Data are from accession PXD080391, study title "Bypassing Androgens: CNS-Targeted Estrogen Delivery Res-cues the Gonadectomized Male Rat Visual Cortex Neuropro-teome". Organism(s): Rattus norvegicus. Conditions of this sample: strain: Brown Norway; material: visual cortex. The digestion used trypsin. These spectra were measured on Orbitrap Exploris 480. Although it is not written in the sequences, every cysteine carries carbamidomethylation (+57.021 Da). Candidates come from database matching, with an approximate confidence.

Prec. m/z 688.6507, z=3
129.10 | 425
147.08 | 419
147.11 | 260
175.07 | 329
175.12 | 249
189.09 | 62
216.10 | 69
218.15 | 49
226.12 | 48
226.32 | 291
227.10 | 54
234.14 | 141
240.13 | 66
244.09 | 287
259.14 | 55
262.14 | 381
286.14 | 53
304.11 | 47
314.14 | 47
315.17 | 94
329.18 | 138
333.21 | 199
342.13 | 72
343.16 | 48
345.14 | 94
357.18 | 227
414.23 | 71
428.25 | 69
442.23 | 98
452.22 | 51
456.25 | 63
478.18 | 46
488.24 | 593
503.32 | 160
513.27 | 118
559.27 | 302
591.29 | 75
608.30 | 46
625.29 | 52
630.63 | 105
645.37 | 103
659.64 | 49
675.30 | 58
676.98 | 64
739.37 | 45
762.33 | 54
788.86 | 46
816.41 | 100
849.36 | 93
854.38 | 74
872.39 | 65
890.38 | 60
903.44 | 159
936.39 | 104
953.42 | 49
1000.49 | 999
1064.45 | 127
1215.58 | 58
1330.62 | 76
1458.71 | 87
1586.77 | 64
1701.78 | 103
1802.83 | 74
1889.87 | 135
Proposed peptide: SSSTDQKDSQPSEKAPEDK
Confidence in the match: 99%
Next best: none found
Molecular formula: C82H134N24O38 | Theoretical neutral mass: 2062.9291 Da | Error: +0.6 ppm | Bonds covered: 15 of 18 | Source protein: Neurofilament heavy polypeptide (Nefh, P16884) | Species: Rattus norvegicus | Observed mass: 2062.930 Da
Fragment ions: {"y1-H2O": 129.10, "a2": 147.08, "y1": 147.11, "b2": 175.07, "internal-ST": 189.09, "internal-SQ": 216.10, "internal-QP": 226.12, "internal-PE": 227.10, "b3-H2O": 244.09, "y2": 262.14, "internal-STD": 304.11, "internal-PSE": 314.14, "internal-EKA": 329.18, "internal-PED": 342.13, "b4-H2O": 345.14, "internal-PSEK": 442.23, "y8^2": 452.22, "b5": 478.18, "y4": 488.24, "internal-PSEKA": 513.27, "y5": 559.27, "y11^2": 608.30, "y17^3": 630.63, "y18^3": 659.64, "b15^2": 788.86, "y7": 816.41, "b8": 849.36, "y8": 903.44, "b9": 936.39, "y9": 1000.49, "b10": 1064.45, "y11": 1215.58, "y12": 1330.62, "y13": 1458.71, "y14": 1586.77, "y15": 1701.78, "y17": 1889.87}